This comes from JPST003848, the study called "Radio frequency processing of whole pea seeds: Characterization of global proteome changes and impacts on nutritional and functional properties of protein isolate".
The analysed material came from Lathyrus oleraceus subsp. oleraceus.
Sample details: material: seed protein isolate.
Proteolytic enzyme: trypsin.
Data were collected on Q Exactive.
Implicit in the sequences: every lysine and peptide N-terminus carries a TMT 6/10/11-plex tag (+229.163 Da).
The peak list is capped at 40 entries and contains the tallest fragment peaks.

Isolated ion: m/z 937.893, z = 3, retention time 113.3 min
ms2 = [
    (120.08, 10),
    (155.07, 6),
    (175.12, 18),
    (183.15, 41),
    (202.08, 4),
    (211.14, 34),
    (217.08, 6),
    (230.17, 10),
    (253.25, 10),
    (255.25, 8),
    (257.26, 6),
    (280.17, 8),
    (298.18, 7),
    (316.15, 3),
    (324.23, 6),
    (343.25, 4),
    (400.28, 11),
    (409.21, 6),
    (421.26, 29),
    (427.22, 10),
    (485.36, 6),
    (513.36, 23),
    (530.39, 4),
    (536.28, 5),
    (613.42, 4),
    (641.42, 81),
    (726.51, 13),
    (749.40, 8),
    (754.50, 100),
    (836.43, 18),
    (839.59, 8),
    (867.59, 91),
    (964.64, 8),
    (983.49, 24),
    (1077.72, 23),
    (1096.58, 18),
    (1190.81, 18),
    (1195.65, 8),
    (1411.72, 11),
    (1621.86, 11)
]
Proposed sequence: LGIQLLPLLPISEVLFSNVDFVR
P(correct): 0.99
Mods: only the fixed ones
Formula: C131[13C]4H220N29[15N]O34
Theoretical neutral mass: 2810.6513 Da
Bonds covered: 18 of 22
Source protein: glucan endo-1,3-beta-D-glucosidase (KIW84_011601, A0A9D5GVE3)
Protein positions: 601-623
Protein's organism: Pisum sativum
Marked peaks: [(120.08, "F immonium"), (175.12, "y(1)"), (183.15, "internal LP-28"), (202.08, "internal SN"), (211.14, "internal LP"), (217.08, "internal SE"), (230.17, "tag ion"), (280.17, "internal PIS-18"), (298.18, "internal PIS"), (316.15, "internal SEV"), (324.23, "internal LLP"), (343.25, "b(1)"), (400.28, "b(2)"), (421.26, "y(3)"), (427.22, "internal PISE"), (485.36, "a(3)"), (513.36, "b(3)"), (536.28, "y(4)"), (613.42, "a(4)"), (641.42, "b(4)"), (726.51, "a(5)"), (749.40, "y(6)"), (754.50, "b(5)"), (836.43, "y(7)"), (839.59, "a(6)"), (867.59, "b(6)"), (964.64, "b(7)"), (983.49, "y(8)"), (1077.72, "b(8)"), (1096.58, "y(9)"), (1190.81, "b(9)"), (1195.65, "y(10)"), (1411.72, "y(12)"), (1621.86, "y(14)")]